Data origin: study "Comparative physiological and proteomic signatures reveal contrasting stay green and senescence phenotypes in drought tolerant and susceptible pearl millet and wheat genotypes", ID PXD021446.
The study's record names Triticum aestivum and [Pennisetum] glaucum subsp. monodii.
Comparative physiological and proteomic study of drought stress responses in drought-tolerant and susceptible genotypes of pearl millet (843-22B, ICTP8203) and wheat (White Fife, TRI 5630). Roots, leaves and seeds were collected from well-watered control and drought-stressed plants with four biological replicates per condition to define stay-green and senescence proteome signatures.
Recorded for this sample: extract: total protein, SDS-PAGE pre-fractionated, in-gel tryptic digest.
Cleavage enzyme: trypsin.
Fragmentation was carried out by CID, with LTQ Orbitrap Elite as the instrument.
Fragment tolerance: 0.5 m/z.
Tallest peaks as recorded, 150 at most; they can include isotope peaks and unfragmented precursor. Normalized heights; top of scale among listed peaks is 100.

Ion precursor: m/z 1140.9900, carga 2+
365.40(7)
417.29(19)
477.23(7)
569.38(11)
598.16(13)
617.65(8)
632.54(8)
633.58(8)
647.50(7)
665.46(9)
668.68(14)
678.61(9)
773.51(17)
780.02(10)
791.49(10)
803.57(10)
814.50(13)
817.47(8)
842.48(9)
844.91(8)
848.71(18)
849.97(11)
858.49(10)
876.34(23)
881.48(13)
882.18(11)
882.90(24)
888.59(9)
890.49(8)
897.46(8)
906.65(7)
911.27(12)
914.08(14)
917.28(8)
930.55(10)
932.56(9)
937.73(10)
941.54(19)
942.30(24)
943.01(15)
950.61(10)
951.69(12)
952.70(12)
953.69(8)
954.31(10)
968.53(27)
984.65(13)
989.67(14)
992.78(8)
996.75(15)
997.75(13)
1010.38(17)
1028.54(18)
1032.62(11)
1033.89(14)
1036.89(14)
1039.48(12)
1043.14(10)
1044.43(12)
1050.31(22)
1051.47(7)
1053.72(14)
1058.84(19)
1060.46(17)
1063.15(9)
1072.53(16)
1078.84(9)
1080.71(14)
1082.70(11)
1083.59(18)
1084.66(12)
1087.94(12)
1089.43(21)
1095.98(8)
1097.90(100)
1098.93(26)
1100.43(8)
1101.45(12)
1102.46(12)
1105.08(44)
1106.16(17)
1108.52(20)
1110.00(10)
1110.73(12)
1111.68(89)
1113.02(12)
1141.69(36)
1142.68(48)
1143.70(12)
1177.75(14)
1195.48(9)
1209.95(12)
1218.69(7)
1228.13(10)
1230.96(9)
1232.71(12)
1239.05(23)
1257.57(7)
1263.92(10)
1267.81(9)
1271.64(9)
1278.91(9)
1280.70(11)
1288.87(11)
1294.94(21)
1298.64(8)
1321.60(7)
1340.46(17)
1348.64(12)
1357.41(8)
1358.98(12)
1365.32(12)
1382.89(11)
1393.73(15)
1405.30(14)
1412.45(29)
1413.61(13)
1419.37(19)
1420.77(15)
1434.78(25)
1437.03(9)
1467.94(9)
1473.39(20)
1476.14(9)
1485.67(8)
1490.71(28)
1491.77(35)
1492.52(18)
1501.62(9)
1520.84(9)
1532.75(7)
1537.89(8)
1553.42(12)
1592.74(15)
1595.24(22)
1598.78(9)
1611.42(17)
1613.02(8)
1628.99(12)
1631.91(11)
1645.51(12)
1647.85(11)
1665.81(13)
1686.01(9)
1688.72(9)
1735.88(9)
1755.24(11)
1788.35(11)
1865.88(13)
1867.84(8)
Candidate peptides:
1. (ac)-GSTDETGTPYGEYTYAELER (probable, 90%)
Molecular formula: C98H141N23O40
Monoisotopic mass: 2279.9706 Da
Precursor error: -2.3 ppm
Matched intensity: 6%
Bond coverage: 8 of 19
Protein: NAD-dependent epimerase/dehydratase domain-containing protein (LOC123183154, A0A0C4BIT2)
Position in protein: 2-21
Stretches of unproven order: G1-T8, Y10-G11, A16-E17, L18-R20
Fragment matches: y12 (1490.71) | b11 (1108.52) | y3 (417.29) | y11 (1393.73) | y7 (881.48) | y8 (1044.43) | b8 (791.49) | b14 (1501.62) | y5 (617.65)